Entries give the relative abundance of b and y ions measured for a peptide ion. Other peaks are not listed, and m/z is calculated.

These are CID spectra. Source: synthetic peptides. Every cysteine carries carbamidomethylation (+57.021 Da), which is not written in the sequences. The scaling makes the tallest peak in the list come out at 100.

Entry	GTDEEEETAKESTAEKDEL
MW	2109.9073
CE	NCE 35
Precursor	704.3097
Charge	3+
m/z, Abundance, annotation
403.146, 4, b4+
446.717, 4, y8++
504.266, 15, y4+
511.238, 5, y9++
532.189, 16, b5+
545.730, 6, b10++
575.285, 10, y10++
610.804, 20, y11++
633.309, 16, y5+
653.768, 17, b12++
661.231, 20, b6+
725.849, 11, y13++
739.810, 7, b14++
790.274, 22, b7+
804.331, 6, b15++
805.394, 16, y7+
854.892, 21, y15++
868.379, 4, b16++
891.321, 4, b8+
892.426, 9, y8+
919.413, 16, y16++
925.892, 6, b17++
962.359, 4, b9+
976.926, 62, y17++
990.414, 100, b18++
1021.468, 6, y9+
1090.453, 2, b10+
1219.496, 2, b11+
1220.600, 2, y11+
1306.528, 1, b12+

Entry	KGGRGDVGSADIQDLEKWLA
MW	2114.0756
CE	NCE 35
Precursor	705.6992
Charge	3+
m/z, Abundance, annotation
443.230, 6, b10++
500.744, 24, b11++
501.766, 21, y8++
517.313, 6, y4+
557.286, 38, b12++
558.308, 6, y9++
571.295, 9, b6+
621.315, 15, b13++
646.356, 9, y5+
670.363, 53, b7+
678.829, 38, b14++
727.385, 3, b8+
735.371, 15, b15++
759.440, 6, y6+
772.901, 3, y14++
799.892, 68, b16++
863.940, 100, b17++
874.467, 12, y7+
885.454, 6, b10+
956.979, 94, b18++
965.487, 3, y18++
993.998, 24, y19++
1000.481, 6, b11+
1002.525, 6, y8+
1013.521, 18, b19++
1113.565, 3, b12+
1115.609, 6, y9+

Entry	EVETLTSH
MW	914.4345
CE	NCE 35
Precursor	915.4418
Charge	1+
m/z, Abundance, annotation
344.156, 100, y3+
358.161, 4, b3+
457.241, 41, y4+
459.209, 20, b4+
558.288, 100, y5+
572.293, 25, b5+
673.340, 18, b6+
687.331, 45, y6+
760.372, 16, b7+
786.399, 27, y7+

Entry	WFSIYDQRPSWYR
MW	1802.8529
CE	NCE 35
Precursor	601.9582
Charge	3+
m/z, Abundance, annotation
306.150, 10, y4++
334.155, 11, b2+
421.187, 2, b3+
432.727, 3, y6++
496.757, 23, y7++
554.270, 4, y8++
635.802, 14, y9++
692.344, 11, y10++
708.346, 3, y5+
735.860, 100, y11++
809.394, 10, y12++
812.361, 4, b6+

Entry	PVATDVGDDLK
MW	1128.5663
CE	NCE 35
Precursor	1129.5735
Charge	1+
m/z, Abundance, annotation
369.213, 3, b4+
375.224, 3, y3+
484.240, 14, b5+
490.251, 3, y4+
547.272, 20, y5+
583.309, 12, b6+
640.330, 3, b7+
646.341, 61, y6+
755.357, 30, b8+
761.368, 13, y7+
862.415, 18, y8+
870.384, 100, b9+
933.452, 31, y9+
983.468, 21, b10+
1032.521, 4, y10+

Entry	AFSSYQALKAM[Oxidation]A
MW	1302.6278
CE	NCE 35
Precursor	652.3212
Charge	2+
m/z, Abundance, annotation
219.113, 12, b2+
237.090, 7, y2+
306.145, 4, b3+
308.127, 21, y3+
310.675, 1, y6++
374.705, 6, y7++
393.177, 2, b4+
436.222, 83, y4+
456.236, 5, y8++
498.761, 12, b9++
534.280, 29, b10++
543.268, 26, y10++
549.307, 34, y5+
556.240, 14, b5+
607.797, 100, b11++
616.803, 12, y11++
620.344, 93, y6+
684.299, 12, b6+
748.402, 30, y7+
755.336, 20, b7+
868.420, 59, b8+
911.466, 18, y8+
996.515, 33, b9+
998.498, 12, y9+
1067.552, 30, b10+
1085.530, 15, y10+

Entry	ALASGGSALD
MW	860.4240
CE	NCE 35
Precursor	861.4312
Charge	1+
m/z, Abundance, annotation
343.198, 2, b4+
457.241, 6, b6+
462.219, 3, y5+
519.241, 9, y6+
544.273, 20, b7+
606.273, 22, y7+
615.310, 46, b8+
677.310, 25, y8+
728.394, 100, b9+
790.394, 3, y9+

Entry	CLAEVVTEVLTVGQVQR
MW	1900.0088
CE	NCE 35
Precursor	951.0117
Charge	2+
m/z, Abundance, annotation
303.178, 1, y2+
402.246, 7, y3+
474.202, 2, b4+
500.301, 1, y9++
530.305, 19, y4+
564.822, 1, y10++
573.270, 4, b5+
587.326, 100, y5+
615.346, 3, y11++
664.880, 1, y12++
672.339, 8, b6+
686.394, 16, y6+
714.414, 3, y13++
773.386, 6, b7+
778.936, 1, y14++
787.442, 32, y7+
814.454, 4, y15++
870.996, 3, y16++
900.526, 14, y8+
902.429, 11, b8+
999.595, 11, y9+
1001.497, 11, b9+
1114.581, 21, b10+
1128.637, 2, y10+
1215.629, 13, b11+
1229.685, 15, y11+
1314.697, 13, b12+
1328.753, 5, y12+
1371.719, 13, b13+
1427.822, 2, y13+
1499.777, 2, b14+
1598.846, 5, b15+
1726.904, 4, b16+

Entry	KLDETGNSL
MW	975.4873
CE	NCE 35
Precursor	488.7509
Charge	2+
m/z, Abundance, annotation
219.134, 42, y2+
242.186, 12, b2+
243.632, 3, b4++
322.666, 3, b6++
333.177, 8, y3+
357.213, 27, b3+
379.688, 5, b7++
390.198, 16, y4+
423.204, 100, b8++
587.304, 35, b5+
620.289, 14, y6+
644.325, 9, b6+
735.316, 13, y7+
758.368, 81, b7+
845.400, 75, b8+

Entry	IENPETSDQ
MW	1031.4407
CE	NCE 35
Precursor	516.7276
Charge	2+
m/z, Abundance, annotation
147.076, 7, y1+
243.134, 21, b2+
262.103, 24, y2+
349.135, 76, y3+
357.177, 55, b3+
450.183, 79, y4+
454.230, 7, b4+
579.226, 3, y5+
583.272, 76, b5+
676.278, 66, y6+
684.320, 100, b6+
771.352, 21, b7+
790.321, 14, y7+
886.379, 48, b8+

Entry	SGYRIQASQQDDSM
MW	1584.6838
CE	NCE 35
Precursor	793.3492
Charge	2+
m/z, Abundance, annotation
237.090, 2, y2+
308.124, 1, b3+
352.117, 2, y3+
388.706, 5, b7++
432.222, 2, b8++
464.225, 20, b4+
467.144, 5, y4+
496.251, 2, b9++
560.281, 6, b10++
577.309, 33, b5+
595.203, 23, y5+
617.794, 8, b11++
639.791, 2, y11++
675.308, 28, b12++
705.368, 88, b6+
718.824, 78, b13++
721.322, 9, y12++
723.261, 20, y6+
749.833, 6, y13++
776.405, 100, b7+
810.293, 34, y7+
863.437, 46, b8+
881.331, 41, y8+
991.496, 51, b9+
1009.389, 16, y9+
1119.554, 31, b10+
1122.473, 17, y10+
1234.581, 9, b11+
1278.574, 2, y11+
1349.608, 8, b12+